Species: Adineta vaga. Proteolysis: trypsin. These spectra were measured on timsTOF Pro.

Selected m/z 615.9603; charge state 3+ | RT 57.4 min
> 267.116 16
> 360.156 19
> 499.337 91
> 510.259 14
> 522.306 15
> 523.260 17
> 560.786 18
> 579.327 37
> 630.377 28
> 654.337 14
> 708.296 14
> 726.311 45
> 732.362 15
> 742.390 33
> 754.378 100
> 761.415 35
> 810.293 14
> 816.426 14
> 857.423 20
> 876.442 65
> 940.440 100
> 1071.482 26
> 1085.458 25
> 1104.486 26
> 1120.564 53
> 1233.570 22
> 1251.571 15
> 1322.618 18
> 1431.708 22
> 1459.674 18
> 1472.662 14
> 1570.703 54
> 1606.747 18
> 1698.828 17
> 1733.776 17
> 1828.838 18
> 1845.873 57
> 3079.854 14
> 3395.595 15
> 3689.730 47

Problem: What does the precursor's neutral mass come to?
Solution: The expression (m/z − 1.00728) × 3 evaluates to 1844.859 Da.

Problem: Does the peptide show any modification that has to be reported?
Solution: No, none to report.

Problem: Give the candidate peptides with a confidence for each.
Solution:
  FKGYDDPFDMMPVKR [very high]

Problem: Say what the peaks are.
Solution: 360.156 int(DPF), 499.337 y4, 560.786 y9^2, 630.377 y5, 708.296 b6-18, 726.311 b6, 761.415 y6, 876.442 y7, 1085.458 b9, 1120.564 y9, 1570.703 y13, 1845.873 precursor

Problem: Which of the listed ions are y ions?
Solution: y4, y5, y6, y7, y9 and y13.

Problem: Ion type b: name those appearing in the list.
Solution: b6 and b9.